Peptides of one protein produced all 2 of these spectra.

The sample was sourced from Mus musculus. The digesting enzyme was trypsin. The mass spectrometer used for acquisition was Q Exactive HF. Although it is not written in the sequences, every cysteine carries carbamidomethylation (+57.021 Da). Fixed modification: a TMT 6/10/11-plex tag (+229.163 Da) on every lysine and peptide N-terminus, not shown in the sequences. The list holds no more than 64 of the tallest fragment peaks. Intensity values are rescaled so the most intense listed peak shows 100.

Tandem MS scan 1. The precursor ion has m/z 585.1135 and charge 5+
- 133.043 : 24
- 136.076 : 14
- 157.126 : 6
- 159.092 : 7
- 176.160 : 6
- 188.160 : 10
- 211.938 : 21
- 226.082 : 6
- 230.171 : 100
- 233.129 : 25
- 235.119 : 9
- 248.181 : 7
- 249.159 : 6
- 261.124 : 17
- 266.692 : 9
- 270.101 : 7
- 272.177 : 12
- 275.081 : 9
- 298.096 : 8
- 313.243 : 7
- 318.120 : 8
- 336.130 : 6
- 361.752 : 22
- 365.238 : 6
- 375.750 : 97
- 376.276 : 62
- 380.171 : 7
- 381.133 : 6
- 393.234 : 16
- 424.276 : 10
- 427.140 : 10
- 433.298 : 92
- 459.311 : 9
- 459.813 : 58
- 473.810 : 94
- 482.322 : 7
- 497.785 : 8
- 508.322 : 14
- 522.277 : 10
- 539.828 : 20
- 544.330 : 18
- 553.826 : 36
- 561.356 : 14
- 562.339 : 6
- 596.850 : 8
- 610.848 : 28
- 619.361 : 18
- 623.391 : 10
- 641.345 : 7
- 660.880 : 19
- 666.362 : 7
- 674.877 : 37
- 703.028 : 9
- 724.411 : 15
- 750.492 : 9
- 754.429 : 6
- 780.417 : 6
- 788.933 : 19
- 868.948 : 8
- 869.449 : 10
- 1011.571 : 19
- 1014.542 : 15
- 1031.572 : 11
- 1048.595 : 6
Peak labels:
- y1, 376.28
- y2, 433.30
- y3, 561.36
- y7, 1048.60
- b1, 393.23
- b2, 750.49
- b2++, 375.75
- b3++, 424.28
- b4++, 473.81
- b5++, 553.83
- b6++, 610.85
- b7++, 674.88
- b8++, 724.41
- b9++, 788.93
- b10++, 868.95
- y3-NH3, 544.33
- y7-NH3, 1031.57
- b7-NH3++, 666.36
- b9-NH3++, 780.42
- a1, 365.24
- int PY-CO, 233.13
- int HP, 235.12
- int PY, 261.12
- int CH-CO, 270.10
- int CN, 275.08
- int CH, 298.10
- int ECH, 427.14
- Imm-C(cam), 133.04
- Imm-Y, 136.08
- intact tag, 230.17
- b10++ M+1, 869.45
Best match: YKPVCNQVECHPYLNQGK 99%

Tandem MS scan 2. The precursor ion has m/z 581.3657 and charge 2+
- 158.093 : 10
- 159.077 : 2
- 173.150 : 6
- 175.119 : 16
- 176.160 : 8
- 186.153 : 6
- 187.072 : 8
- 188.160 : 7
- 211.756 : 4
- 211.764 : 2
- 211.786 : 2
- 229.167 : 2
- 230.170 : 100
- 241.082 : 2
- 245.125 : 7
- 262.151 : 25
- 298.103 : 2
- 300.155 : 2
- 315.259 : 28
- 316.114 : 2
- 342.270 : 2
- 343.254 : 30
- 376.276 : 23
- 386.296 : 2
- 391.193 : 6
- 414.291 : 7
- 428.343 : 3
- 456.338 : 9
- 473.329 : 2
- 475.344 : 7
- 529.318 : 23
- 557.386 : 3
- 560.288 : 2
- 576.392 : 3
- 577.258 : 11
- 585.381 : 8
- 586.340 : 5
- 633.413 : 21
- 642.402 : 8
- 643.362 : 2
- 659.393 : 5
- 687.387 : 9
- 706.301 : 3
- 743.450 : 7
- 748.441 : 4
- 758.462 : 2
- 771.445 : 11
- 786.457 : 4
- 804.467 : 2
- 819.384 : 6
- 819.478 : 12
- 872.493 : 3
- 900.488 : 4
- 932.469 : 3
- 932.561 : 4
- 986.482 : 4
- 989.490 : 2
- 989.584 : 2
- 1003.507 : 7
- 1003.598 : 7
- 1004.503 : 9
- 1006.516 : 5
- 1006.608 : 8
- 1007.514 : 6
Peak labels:
- y1, 376.28
- y2, 475.34
- y3, 576.39
- y4, 633.41
- y5, 748.44
- y6, 819.48
- b1, 343.25
- b2, 414.29
- b3, 529.32
- b4, 586.34
- b5, 687.39
- b6, 786.46
- a1, 315.26
- a2, 386.30
- a5, 659.39
- a6, 758.46
- intact tag, 230.17
Best match: IADGTVK 99%
Further peaks fit a co-eluting peptide: LLEGEESR (2+, m/z 581.32): y1 175.12, y2 262.15, y3 391.19, b2 456.34, y5 577.26, b3 585.38, b4 642.40, y6 706.30, b5 771.45, y7 819.38, b6 900.49

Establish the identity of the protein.
Estradiol 17 beta-dehydrogenase 5 (Akr1c6, P70694).

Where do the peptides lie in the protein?
IADGTVK (69-75), YKPVCNQVECHPYLNQGK (184-201).

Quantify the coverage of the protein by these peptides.
Residue count: 25 covered of 323 total (8%).